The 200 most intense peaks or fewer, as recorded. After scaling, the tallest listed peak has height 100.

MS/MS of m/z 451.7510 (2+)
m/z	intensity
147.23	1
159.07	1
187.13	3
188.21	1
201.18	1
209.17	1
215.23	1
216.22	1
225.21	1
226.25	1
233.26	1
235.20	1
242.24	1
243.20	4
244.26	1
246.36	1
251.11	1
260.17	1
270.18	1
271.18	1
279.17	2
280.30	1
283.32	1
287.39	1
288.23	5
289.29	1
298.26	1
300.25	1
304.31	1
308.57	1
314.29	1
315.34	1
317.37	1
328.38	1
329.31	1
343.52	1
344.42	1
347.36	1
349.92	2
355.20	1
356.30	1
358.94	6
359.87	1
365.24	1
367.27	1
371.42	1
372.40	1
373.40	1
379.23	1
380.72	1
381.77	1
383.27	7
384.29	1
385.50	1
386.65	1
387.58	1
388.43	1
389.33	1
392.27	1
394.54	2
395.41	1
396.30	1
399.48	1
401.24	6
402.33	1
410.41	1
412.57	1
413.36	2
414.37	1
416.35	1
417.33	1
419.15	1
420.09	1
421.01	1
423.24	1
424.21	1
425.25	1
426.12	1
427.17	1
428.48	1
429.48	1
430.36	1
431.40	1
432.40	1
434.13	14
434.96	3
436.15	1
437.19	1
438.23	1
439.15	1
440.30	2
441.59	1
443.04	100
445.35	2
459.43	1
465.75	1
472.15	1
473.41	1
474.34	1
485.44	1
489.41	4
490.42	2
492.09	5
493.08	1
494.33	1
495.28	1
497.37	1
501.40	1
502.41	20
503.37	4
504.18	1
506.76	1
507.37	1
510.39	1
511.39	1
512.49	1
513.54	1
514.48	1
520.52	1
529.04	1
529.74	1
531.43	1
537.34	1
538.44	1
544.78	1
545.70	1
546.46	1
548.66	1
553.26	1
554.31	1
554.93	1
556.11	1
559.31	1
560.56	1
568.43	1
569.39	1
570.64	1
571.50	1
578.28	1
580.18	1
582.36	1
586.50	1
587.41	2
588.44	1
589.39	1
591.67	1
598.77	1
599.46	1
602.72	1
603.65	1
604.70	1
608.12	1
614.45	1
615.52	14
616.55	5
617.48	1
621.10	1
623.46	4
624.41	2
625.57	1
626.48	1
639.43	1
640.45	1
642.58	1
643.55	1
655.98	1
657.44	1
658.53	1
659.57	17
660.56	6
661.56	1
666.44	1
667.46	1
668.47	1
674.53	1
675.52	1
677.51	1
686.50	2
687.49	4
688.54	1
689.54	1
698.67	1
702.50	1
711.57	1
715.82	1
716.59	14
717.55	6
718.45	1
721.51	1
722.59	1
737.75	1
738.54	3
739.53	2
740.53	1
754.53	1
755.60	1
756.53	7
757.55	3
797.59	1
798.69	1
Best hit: DATIGQAVK (almost certain)
Modified residues: none | Chemical formula: C38H67N11O14 | Calculated mass: 901.4869 Da | Share of listed intensity explained: 57% | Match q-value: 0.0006 | Residues the ladder does not order: D1-A2, Q6-V8
Labelled peaks:
187.13 → b2+
288.23 → b3+
358.94 → y7++
383.27 → b4-H2O+
384.29 → b4-H2O+ isotope
401.24 → b4+
402.33 → b4+ isotope
443.04 → precursor-H2O++
445.35 → y4+
502.41 → y5+
503.37 → y5+ isotope
615.52 → y6+
616.55 → y6+ isotope
716.59 → y7+
717.55 → y7+ isotope
738.54 → b8-H2O+
756.53 → b8+
757.55 → b8+ isotope

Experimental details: Sample organism: Selaginella moellendorffii. The digesting enzyme was trypsin. What were the spectra measured on? Orbitrap Fusion Lumos. Fragment tolerance: 0.5 m/z.